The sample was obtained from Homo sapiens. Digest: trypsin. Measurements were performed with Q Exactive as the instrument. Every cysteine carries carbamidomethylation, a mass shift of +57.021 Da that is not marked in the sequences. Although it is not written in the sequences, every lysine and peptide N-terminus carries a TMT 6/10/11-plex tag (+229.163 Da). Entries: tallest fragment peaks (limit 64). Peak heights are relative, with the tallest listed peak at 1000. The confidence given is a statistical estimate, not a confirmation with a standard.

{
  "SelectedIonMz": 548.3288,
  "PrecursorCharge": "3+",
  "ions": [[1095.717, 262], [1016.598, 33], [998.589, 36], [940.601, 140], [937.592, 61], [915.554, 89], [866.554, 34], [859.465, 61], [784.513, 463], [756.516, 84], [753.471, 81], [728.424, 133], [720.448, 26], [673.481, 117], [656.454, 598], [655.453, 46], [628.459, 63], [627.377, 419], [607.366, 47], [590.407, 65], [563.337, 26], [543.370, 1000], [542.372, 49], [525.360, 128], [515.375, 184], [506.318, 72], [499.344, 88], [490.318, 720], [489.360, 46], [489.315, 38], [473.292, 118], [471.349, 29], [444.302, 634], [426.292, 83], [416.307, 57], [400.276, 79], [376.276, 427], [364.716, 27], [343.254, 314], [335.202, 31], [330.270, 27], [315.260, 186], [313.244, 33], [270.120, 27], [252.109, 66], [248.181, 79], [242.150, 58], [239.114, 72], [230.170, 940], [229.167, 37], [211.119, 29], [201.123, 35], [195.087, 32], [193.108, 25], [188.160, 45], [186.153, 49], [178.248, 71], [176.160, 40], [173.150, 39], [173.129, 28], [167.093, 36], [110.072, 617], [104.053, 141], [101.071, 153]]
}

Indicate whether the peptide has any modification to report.
No reportable modification.

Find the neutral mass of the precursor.
First m/z − 1.00728, then × 3: 1641.965 Da.

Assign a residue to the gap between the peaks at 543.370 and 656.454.
The gap comes to 113.084. The residue that fits is leucine or isoleucine (L/I), residue mass 113.084.

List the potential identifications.
LTVLQMTHNK (prob. 99%)

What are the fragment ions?
376.28	y1 +K
490.32	y2 +N
627.38	y3 +H
728.42	y4 +T
364.72	y4 2+
859.47	y5 +M
343.25	b1 +L
444.30	b2 +T
543.37	b3 +V
656.45	b4 +L
784.51	b5 +Q
915.55	b6 +M
1016.60	b7 +T
473.29	y2-NH3
426.29	b2-H2O
525.36	b3-H2O
998.59	b7-H2O
315.26	a1
416.31	a2
515.38	a3
628.46	a4
756.52	a5
173.13	TV-CO internal
201.12	TV internal
211.12	TH-CO internal
239.11	TH internal
242.15	LQ internal
252.11	HN internal
101.07	Q immonium
104.05	M immonium
110.07	H immonium
230.17	tag ion

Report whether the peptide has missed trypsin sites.
None present.

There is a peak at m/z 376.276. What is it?
For m/z 376.276, the assignment is y1: the last residue (K), charge 1+.

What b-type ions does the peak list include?
b1, b2, b3, b4, b5, b6 and b7.